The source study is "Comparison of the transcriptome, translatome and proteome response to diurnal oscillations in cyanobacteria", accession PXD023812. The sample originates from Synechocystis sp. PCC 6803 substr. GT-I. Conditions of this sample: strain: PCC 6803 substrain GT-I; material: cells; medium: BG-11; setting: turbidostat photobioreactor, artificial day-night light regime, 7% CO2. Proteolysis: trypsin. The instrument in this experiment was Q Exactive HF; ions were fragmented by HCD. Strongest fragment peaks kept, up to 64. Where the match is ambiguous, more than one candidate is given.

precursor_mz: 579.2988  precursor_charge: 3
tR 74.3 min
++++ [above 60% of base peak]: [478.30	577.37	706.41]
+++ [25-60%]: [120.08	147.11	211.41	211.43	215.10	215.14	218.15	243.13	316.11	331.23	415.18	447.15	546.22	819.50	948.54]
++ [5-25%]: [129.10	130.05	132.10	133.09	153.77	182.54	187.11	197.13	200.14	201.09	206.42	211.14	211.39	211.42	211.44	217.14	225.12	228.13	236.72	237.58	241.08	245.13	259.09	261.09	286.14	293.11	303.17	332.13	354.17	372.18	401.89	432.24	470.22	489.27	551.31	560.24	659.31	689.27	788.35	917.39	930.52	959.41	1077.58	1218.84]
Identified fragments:
120.08 immonium F
129.10 y1-H2O
147.11 y1
187.11 a2
200.14 y2-H2O
201.09 int(AE)
215.10 b2
215.14 int(LE-CO)
217.14 int(ML-CO)
218.15 y2
225.12 int(LE-H2O)
241.08 int(EE-H2O)
243.13 int(LE)
245.13 int(ML)
259.09 int(EE)
261.09 int(EM)
286.14 b3
316.11 int(DAE)
331.23 y3
332.13 int(AEM)
354.17 int(LEE-H2O)
372.18 int(LEE)
415.18 b4
447.15 int(DAEM)
478.30 y4
489.27 int(LEVF)
546.22 b5
577.37 y5
659.31 b6
706.41 y6
788.35 b7
819.50 y7
917.39 b8
930.52 y8-H2O
948.54 y8
1077.58 y9
Sequence: VDAEMLEELEVFLAK
How sure: 99%
Not ruled out: none
Molecular formula: C78H126N16O26S
Calculated monoisotopic mass: 1734.8750 Da
Share of listed intensity explained: 76%
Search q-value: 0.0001
Taxon: Synechocystis sp.
Measured neutral mass: 1734.875 Da